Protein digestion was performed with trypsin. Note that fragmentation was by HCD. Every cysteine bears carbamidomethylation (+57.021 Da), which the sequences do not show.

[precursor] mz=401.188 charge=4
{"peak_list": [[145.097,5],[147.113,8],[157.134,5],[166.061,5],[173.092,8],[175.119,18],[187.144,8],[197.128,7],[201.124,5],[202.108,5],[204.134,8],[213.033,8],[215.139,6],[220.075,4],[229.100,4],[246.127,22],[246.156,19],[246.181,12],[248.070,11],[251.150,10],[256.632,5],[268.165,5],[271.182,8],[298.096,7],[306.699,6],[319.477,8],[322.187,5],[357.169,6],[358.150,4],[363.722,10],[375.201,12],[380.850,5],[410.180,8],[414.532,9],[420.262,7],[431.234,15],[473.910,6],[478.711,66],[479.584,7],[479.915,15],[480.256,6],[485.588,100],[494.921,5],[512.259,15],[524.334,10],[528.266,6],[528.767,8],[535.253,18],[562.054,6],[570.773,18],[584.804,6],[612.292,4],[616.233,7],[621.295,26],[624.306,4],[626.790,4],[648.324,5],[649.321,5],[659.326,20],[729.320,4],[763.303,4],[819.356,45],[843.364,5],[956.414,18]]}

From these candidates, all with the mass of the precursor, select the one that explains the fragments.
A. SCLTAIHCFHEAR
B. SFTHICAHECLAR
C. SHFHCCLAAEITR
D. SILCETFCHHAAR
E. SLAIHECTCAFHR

Best fit: A

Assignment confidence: almost certain, 99%
Ions assigned:
internal TA-CO: 145.097
internal TA: 173.092
y1+: 175.119
internal LT-CO: 187.144
internal LT-H2O: 197.128
internal LT: 215.139
a2+: 220.075
y2+: 246.156
b2+: 248.070
internal IH: 251.150
y4++: 256.632
internal HC: 298.096
y7+++: 319.477
internal AIH: 322.187
y8+++: 357.169
y3+: 375.201
y9+++: 380.850
y6++: 410.180
y10+++: 414.532
y7++: 478.711
y4+: 512.259
y8++: 535.253
y9++: 570.773
y10-H2O++: 612.292
y10++: 621.295
y5+: 659.326
y6+: 819.356
y7+: 956.414